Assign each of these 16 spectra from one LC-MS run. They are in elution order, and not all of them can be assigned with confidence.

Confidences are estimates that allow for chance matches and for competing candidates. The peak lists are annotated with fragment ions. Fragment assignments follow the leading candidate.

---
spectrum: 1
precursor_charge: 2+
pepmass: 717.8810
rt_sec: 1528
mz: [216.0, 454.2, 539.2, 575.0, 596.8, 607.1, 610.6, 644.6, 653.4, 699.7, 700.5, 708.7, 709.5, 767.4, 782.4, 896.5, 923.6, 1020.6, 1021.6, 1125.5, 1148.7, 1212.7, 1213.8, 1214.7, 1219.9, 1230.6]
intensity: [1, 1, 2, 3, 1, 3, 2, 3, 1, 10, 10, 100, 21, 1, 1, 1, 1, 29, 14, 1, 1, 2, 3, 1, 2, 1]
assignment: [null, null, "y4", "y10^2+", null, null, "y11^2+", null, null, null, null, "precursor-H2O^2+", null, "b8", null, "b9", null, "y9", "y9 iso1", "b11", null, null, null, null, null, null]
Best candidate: [+57.0215]-SAAKPAALETQYK, probability 0.70

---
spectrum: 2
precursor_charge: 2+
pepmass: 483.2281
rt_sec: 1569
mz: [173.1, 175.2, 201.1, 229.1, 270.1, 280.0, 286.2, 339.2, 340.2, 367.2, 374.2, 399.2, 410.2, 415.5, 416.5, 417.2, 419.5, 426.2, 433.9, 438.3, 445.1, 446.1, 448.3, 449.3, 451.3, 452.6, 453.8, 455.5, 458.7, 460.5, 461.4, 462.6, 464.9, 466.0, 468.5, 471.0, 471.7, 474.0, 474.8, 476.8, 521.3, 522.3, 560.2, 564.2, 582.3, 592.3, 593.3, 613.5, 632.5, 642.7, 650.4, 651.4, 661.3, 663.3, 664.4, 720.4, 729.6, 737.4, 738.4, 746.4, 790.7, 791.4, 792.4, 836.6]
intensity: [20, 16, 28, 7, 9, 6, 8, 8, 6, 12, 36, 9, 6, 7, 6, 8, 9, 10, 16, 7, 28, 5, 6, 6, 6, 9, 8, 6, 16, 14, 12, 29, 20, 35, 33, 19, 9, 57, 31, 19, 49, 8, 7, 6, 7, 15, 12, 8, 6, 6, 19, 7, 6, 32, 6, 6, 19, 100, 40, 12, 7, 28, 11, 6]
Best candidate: unassigned

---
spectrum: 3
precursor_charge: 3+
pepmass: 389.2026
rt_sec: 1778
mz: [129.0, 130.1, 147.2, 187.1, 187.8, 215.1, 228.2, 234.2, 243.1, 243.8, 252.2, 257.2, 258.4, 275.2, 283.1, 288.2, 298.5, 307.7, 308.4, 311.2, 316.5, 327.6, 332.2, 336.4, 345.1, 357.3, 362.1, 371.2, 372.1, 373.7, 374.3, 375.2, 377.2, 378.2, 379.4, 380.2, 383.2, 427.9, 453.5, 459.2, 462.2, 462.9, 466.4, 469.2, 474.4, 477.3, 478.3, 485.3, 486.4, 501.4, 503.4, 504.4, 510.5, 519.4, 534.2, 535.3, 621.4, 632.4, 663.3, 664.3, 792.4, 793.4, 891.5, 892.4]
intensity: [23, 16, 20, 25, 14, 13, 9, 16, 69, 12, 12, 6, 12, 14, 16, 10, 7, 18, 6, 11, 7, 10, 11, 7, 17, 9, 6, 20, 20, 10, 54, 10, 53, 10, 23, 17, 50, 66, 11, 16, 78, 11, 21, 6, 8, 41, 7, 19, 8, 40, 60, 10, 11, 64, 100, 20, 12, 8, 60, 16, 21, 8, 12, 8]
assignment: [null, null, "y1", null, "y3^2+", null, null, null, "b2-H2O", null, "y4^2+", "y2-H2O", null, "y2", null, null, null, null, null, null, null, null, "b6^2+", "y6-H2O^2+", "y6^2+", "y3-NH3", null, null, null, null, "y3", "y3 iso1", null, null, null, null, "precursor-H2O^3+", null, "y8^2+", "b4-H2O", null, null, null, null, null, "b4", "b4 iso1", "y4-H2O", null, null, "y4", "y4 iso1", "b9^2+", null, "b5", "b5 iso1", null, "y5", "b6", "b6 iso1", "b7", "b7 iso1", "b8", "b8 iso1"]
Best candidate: M[+15.9949]LFS[-18.0106]GEEVKK, probability 0.35; or M[+15.9949]LFSGE[-18.0106]EVKK, probability 0.10
The doubt is over which residue is modified.

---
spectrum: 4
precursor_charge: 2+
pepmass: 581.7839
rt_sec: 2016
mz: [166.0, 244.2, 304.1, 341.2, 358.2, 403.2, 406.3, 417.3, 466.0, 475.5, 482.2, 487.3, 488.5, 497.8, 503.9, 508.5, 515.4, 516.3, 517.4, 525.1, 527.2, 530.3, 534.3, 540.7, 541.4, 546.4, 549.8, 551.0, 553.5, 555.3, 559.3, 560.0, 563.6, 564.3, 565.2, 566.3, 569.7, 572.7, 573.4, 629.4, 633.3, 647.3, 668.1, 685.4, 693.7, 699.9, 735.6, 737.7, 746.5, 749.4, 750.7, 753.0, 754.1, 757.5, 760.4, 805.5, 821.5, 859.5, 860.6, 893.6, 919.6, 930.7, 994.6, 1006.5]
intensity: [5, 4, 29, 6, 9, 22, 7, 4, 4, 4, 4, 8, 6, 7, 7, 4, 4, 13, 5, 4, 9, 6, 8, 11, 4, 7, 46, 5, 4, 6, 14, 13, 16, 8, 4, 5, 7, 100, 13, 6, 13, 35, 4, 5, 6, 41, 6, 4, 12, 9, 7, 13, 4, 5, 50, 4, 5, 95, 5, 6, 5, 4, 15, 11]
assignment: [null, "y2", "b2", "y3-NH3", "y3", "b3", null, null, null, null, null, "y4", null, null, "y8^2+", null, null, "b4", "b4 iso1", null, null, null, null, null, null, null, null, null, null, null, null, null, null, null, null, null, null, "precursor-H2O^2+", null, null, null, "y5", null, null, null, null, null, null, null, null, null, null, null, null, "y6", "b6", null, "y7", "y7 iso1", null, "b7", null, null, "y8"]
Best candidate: [+57.0215]-VM[+15.9949]VIC[+57.0215]ENPK, probability 0.85
Precursor mass error: +0.9 ppm; Share of listed intensity explained: 50%; Source protein: Large ribosomal subunit protein bL36 (rpmJ, A6QJ69)

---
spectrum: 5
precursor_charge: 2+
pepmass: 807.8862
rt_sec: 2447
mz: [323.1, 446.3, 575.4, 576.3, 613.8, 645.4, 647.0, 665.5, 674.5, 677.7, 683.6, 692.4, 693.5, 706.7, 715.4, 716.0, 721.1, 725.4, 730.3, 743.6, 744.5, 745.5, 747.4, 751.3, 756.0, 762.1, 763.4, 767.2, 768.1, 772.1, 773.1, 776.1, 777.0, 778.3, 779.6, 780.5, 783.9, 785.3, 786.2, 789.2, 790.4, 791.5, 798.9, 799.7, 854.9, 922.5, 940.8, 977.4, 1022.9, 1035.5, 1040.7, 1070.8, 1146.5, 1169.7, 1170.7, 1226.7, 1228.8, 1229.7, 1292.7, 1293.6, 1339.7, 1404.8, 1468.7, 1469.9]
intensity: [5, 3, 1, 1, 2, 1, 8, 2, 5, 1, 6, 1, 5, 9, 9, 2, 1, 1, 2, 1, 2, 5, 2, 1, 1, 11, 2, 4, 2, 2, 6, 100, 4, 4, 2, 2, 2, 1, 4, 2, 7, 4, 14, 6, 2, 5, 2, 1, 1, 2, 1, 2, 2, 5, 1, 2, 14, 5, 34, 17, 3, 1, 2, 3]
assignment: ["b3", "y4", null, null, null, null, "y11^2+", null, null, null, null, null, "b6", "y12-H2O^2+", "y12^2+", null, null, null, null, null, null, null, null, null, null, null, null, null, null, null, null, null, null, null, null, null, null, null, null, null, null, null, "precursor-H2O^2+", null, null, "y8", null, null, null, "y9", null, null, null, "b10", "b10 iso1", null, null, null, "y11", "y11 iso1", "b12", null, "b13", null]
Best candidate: [+57.0215]-GAHPC[+57.0215]IISM[+15.9949]EGLEK, probability 0.60; or GAH[+57.0215]PC[+57.0215]IISM[+15.9949]EGLEK, probability 0.05
The doubt is over which residue is modified.

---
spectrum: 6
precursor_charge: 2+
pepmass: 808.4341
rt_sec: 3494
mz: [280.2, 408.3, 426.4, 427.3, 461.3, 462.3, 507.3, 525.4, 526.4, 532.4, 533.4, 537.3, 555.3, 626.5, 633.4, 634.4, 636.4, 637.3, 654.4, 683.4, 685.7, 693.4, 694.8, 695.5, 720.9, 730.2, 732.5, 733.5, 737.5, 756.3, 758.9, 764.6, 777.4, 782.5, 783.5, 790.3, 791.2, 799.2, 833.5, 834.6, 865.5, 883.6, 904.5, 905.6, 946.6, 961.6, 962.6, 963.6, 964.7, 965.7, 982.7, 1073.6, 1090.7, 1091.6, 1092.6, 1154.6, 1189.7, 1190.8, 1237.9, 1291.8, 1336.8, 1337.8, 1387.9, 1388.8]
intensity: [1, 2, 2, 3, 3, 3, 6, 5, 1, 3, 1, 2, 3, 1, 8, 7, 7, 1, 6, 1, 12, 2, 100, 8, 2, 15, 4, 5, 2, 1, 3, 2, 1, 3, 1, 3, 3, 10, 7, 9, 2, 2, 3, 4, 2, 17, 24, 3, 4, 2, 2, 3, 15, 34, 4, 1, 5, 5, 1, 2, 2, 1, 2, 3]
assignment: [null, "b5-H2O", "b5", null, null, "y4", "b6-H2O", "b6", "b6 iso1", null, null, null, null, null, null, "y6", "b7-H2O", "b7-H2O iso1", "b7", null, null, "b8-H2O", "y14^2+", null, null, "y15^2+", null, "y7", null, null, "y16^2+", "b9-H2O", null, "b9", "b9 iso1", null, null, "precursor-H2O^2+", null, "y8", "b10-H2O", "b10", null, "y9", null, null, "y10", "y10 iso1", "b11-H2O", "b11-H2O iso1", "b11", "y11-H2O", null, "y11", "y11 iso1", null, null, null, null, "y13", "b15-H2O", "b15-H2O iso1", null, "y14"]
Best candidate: VGAPTVEGATVTATVN[+0.9840]K, probability 0.95
Precursor mass error: +4.4 ppm; Share of listed intensity explained: 70%; Source protein: Large ribosomal subunit protein bL21 (rplU, A6QHI9)

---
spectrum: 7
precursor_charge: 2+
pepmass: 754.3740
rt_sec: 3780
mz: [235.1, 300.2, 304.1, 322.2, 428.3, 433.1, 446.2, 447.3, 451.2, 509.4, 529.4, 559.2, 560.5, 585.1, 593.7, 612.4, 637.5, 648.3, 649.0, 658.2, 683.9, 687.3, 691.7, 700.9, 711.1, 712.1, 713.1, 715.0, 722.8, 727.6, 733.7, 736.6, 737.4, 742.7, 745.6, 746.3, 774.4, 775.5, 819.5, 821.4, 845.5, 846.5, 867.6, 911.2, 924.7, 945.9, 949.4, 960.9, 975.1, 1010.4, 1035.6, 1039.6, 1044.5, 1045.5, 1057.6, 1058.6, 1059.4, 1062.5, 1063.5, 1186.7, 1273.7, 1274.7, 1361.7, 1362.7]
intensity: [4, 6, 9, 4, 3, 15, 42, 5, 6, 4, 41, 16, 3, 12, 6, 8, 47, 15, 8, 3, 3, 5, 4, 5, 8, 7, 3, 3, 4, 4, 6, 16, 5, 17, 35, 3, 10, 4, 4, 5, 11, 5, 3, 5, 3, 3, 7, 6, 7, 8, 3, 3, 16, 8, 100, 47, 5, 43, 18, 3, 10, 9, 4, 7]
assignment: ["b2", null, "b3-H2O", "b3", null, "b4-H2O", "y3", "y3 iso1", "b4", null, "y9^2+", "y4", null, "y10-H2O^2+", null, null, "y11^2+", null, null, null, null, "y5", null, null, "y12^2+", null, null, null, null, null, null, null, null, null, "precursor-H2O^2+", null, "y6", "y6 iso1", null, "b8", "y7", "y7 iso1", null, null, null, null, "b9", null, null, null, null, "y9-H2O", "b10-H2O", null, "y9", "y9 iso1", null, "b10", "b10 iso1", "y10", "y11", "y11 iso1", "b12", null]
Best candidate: SFSEPDASKLPW[+15.9949]K, probability 0.60; or SFSEPDASKLP[+15.9949]WK, probability 0.15
The doubt is over which residue is modified.

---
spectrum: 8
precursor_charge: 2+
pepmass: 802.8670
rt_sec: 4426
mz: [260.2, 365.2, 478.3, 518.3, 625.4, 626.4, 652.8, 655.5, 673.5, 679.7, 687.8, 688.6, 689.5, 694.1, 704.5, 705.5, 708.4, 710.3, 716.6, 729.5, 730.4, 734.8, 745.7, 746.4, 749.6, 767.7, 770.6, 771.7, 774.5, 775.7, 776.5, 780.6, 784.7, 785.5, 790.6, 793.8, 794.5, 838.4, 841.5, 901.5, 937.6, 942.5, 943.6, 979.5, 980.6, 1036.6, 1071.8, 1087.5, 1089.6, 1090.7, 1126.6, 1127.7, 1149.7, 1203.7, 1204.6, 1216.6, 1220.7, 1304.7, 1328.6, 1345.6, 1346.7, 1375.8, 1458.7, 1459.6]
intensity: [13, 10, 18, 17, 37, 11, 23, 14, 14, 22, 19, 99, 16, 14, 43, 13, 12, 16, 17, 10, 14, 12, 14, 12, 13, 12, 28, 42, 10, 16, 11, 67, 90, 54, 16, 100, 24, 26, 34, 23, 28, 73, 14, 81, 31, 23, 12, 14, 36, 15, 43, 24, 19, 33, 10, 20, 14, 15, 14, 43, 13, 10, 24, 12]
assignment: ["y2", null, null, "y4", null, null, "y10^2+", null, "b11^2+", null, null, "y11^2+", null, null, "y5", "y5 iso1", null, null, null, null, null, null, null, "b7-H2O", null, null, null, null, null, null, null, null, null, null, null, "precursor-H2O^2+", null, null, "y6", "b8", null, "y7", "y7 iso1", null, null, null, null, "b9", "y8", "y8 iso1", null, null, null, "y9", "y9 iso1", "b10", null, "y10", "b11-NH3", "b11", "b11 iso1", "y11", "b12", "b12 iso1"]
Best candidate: [+57.0215]-GDATNFTHWEELK, probability 0.65; or GD[+57.0215]ATNFTHWEELK, probability 0.10
The doubt is over which residue is modified.

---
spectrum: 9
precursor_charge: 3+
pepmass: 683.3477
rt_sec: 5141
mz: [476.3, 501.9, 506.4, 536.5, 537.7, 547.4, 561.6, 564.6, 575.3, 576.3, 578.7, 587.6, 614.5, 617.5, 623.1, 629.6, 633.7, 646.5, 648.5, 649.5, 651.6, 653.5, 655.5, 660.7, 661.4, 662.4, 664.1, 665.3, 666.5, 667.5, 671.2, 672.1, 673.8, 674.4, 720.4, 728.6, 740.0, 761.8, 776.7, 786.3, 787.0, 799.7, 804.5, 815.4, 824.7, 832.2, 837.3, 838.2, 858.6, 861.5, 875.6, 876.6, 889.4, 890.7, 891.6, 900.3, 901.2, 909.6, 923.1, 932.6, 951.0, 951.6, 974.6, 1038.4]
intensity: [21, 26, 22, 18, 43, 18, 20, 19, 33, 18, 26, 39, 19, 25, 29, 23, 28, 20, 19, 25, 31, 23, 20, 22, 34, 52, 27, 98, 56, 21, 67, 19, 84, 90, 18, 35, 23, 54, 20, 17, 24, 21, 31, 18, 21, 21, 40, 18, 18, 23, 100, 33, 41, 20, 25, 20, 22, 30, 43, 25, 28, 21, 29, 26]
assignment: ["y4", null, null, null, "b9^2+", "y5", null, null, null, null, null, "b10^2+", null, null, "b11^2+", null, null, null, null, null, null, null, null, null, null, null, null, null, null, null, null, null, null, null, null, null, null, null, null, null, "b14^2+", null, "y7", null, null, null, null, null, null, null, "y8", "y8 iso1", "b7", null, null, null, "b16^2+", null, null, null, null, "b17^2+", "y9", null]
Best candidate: [+57.0215]-M[+15.9949]NKTDLINAVAEQADLTK, probability 0.50; or M[+15.9949]NK[+57.0215]TDLINAVAEQADLTK, probability 0.15; or M[+15.9949]NKTD[+57.0215]LINAVAEQADLTK, probability 0.05
The doubt is over which residue is modified.

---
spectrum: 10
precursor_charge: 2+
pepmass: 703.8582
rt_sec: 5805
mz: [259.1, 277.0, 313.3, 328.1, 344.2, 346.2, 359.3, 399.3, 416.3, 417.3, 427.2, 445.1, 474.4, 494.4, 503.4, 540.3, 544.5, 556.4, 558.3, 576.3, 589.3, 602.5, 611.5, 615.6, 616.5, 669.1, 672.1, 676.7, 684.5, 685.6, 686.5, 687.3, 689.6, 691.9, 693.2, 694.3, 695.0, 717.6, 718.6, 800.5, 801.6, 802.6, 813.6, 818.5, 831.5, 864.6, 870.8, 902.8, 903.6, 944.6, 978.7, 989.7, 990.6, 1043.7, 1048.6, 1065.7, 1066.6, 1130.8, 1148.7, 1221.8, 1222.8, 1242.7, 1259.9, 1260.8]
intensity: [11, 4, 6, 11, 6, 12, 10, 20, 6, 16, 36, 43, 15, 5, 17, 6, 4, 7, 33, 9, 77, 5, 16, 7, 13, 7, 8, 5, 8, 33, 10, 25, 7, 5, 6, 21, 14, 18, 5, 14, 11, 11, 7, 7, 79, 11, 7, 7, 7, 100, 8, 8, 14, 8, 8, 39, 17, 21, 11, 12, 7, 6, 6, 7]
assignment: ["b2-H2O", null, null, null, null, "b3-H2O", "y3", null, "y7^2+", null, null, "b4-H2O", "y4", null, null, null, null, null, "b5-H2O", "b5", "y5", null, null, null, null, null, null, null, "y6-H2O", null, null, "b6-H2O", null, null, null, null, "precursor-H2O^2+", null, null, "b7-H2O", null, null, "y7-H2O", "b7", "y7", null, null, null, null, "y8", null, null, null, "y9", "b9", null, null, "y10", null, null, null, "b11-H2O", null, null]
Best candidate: EM[+15.9949]SVLELN[+0.9840]DLVK, probability 0.99
Precursor mass error: +0.6 ppm; Share of listed intensity explained: 51%; Source protein: Large ribosomal subunit protein bL12 (rplL, A6QEJ2)

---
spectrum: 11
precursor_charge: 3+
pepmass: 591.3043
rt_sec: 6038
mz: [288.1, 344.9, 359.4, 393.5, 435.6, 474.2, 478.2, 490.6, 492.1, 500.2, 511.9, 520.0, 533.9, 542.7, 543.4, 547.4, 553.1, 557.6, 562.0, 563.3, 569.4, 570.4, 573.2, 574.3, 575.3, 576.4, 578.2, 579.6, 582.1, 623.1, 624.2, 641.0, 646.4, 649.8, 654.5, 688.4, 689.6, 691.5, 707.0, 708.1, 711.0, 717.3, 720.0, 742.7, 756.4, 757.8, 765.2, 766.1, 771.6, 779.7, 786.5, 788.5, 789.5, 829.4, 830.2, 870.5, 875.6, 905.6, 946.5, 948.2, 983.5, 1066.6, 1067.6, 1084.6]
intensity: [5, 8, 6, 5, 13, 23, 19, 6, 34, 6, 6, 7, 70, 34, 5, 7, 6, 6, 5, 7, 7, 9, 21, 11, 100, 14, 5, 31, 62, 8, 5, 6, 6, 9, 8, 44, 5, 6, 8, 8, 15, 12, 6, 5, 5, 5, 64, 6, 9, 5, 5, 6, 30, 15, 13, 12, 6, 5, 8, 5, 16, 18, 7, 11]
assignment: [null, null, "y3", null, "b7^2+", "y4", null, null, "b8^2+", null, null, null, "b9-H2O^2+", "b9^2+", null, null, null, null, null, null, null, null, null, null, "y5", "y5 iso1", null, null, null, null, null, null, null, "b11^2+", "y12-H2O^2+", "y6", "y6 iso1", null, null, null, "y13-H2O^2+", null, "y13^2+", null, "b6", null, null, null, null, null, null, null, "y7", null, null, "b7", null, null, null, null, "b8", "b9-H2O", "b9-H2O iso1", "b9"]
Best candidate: [+57.0215]-FEIHGDNLTITDAIR, probability 0.35; or FEIH[+57.0215]GDNLTITDAIR, probability 0.20; or FE[+57.0215]IHGDNLTITDAIR, probability 0.05
The doubt is over which residue is modified.

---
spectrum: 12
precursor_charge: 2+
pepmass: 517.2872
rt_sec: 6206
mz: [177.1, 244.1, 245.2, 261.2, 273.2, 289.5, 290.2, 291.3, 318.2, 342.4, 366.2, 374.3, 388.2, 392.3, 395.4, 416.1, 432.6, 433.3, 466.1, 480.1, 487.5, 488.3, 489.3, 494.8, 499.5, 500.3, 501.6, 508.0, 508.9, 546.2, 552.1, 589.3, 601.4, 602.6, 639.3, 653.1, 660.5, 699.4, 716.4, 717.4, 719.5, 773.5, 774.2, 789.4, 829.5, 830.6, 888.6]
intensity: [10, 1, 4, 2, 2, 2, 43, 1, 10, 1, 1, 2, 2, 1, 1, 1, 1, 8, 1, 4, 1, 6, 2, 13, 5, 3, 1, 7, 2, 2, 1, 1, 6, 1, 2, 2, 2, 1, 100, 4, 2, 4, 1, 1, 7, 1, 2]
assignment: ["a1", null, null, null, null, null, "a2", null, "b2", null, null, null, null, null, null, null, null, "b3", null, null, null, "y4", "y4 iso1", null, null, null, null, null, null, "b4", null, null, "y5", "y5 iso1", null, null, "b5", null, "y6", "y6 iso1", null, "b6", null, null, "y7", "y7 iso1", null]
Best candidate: [+57.0215]-FIDINLNK, probability 0.85
Precursor mass error: -0.5 ppm; Share of listed intensity explained: 74%; Source protein: CTP synthase (pyrG, A6QIX1)

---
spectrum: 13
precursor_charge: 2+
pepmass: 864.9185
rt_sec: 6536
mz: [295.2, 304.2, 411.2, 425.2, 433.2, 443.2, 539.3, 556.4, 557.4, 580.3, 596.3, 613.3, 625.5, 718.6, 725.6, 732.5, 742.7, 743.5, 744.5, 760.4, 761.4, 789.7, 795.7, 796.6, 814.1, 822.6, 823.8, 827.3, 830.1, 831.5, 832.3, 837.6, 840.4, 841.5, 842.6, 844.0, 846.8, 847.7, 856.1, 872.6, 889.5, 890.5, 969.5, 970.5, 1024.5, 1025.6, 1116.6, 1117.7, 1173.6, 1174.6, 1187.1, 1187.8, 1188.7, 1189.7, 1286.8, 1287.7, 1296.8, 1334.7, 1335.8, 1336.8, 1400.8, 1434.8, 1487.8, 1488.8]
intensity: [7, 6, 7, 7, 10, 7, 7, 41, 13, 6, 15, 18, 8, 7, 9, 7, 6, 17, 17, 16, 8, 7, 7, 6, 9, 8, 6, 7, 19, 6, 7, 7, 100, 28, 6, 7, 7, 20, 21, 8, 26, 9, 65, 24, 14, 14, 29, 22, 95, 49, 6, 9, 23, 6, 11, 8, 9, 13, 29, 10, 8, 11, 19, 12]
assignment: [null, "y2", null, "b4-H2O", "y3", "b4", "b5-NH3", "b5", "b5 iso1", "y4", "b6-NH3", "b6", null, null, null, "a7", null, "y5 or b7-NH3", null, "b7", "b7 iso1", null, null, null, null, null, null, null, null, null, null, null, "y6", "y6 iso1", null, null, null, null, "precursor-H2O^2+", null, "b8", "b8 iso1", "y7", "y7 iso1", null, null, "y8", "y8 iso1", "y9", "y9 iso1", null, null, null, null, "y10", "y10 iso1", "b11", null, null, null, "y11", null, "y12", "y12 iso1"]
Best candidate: [+57.0215]-ALSNLGFEPYFEER, probability 0.70

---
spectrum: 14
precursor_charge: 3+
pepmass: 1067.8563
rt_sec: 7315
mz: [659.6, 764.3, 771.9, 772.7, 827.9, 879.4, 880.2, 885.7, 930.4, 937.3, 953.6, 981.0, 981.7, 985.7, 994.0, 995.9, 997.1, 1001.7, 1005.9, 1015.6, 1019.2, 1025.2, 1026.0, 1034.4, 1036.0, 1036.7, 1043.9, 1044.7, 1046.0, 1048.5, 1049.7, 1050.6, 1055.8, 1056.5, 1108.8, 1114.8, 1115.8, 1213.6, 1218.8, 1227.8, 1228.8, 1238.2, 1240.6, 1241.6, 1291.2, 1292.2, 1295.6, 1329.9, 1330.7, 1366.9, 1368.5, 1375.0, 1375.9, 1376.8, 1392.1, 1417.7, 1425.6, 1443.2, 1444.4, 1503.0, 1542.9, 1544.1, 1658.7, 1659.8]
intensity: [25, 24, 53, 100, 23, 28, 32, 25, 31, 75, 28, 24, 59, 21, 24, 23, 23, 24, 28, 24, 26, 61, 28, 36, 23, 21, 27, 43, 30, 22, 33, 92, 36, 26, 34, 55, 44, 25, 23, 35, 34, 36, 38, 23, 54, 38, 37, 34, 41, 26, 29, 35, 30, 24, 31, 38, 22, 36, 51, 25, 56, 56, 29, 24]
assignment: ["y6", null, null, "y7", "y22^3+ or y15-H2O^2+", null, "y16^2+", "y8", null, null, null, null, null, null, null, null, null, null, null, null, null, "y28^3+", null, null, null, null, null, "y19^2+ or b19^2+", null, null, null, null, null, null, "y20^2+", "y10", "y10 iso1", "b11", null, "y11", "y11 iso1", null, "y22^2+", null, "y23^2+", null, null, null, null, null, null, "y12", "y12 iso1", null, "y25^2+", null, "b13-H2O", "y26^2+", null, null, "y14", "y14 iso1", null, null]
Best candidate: EGMTSDTYTKVDDSQ[+0.9840]PAFINDILKVEGVK, probability 0.60; or EGMTSDTYTKVDDSQPAFIN[+0.9840]DILKVEGVK, probability 0.15
The doubt is over which residue is modified.

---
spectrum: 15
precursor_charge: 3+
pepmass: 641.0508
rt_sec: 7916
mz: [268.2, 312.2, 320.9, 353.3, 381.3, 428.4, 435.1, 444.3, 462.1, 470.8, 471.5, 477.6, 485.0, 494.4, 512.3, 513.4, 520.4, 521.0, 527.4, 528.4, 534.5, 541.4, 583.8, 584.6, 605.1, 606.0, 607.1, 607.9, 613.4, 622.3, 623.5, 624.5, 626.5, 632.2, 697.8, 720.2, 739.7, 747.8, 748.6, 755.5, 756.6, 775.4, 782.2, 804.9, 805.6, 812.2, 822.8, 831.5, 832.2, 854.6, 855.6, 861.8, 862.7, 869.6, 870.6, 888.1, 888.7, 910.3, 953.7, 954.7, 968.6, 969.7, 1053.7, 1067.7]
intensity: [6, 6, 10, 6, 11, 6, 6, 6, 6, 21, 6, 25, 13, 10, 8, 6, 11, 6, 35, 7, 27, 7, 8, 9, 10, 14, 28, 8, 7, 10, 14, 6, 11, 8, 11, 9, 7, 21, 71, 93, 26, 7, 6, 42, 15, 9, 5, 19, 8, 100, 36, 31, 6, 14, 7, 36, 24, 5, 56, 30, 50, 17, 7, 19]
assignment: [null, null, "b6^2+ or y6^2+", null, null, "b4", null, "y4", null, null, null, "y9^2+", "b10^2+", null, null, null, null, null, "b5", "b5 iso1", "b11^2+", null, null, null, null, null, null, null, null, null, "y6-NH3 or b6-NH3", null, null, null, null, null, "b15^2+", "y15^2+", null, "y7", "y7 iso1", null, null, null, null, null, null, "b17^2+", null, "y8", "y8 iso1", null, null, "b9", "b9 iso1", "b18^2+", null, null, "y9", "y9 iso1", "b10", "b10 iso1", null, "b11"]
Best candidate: DKLAVIGN[+0.9840]GVVVDPVALLK, probability 0.90
Precursor mass error: +0.5 ppm; Share of listed intensity explained: 58%; Source protein: Adenylosuccinate synthetase (purA, P65884)

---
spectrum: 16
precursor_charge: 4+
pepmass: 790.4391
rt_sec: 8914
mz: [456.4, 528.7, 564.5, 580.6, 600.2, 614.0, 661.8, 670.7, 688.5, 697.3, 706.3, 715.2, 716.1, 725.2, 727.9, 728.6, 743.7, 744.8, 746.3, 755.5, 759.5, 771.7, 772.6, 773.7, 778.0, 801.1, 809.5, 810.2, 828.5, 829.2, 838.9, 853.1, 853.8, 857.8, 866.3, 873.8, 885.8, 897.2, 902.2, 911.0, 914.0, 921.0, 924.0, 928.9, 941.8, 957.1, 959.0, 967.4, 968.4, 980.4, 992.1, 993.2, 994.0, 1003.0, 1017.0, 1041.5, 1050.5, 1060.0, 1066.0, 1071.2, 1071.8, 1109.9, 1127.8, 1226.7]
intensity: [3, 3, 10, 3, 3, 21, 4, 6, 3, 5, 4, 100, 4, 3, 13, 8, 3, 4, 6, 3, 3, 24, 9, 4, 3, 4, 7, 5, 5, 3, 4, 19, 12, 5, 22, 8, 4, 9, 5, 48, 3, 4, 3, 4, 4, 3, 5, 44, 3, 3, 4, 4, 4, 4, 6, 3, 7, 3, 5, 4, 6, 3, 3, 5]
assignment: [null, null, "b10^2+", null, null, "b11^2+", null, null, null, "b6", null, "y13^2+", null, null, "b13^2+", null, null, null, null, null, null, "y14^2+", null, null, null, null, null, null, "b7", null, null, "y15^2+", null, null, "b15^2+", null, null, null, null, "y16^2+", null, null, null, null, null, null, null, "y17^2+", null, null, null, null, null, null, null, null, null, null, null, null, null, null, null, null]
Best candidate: [+57.0215]-NKGVQLMLDAVIDYLPSPLDVKPIIGHR, probability 0.30; or NK[+57.0215]GVQLMLDAVIDYLPSPLDVKPIIGHR, probability 0.05
The doubt is over which residue is modified.

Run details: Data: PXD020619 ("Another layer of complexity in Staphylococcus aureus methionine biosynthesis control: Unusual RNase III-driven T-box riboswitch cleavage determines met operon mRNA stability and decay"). The sample was prepared from Staphylococcus aureus subsp. aureus str. Newman. Experimental condition: strain: Newman; material: cells; medium: chemically defined medium without methionine; treatment: methionine addition after methionine deprivation; dose: 10 mM methionine; time: 60 min after methionine addition; method: Orbitrap Elite, label-free. Proteins were digested with trypsin. Fragmentation = CID. The fragment scans are low resolution (about ±0.5 m/z).